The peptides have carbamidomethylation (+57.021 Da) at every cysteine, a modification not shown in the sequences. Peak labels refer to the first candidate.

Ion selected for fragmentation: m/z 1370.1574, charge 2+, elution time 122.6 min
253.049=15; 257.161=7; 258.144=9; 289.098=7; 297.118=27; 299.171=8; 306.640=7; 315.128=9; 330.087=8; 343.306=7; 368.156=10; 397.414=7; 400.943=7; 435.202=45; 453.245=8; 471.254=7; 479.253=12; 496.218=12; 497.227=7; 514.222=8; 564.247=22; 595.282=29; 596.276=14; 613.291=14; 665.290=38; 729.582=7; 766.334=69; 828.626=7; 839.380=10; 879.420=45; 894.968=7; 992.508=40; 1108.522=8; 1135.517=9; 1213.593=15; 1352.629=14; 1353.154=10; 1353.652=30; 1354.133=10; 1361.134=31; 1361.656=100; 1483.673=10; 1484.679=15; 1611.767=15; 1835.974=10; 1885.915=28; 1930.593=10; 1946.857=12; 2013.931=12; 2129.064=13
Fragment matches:
mz,ion
435.202,y(3)
564.247,y(4)
665.290,y(5)
766.334,y(6)
879.420,y(7)
992.508,y(8)
1483.673,y(12)
1611.767,y(13)
2013.931,y(16)
315.128,b(3)
514.222,b(5)
613.291,b(6)
257.161,y(2)-H2O
258.144,y(2)-NH3
297.118,b(3)-H2O
368.156,b(4)-H2O
496.218,b(5)-H2O
595.282,b(6)-H2O
596.276,b(6)-NH3
1353.652,b(12)-H2O
1361.134,p-H2O^2
1361.656,p-NH3^2
289.098,int. CQ
299.171,int. AQV
471.254,int. LKDN
1484.679,y(12) 13C
Candidate peptides:
1. EGQAQVLECLKDNFDILTTECQK (prob. 99%)
Modified residues: only the fixed ones | Calculated mass: 2738.2891 Da | Precursor error: +4.1 ppm | Bond coverage: 12 of 22 | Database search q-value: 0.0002 | Taxon: Nematostella vectensis | Order taken from the database: E1-Q3, A4-Q5, E8-L10, D12-D15, C21-K23

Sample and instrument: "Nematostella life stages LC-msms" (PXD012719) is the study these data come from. The sample was taken from Nematostella vectensis. Proteins were digested with trypsin. The measurements used Q Exactive as the mass spectrometer and HCD for fragmentation.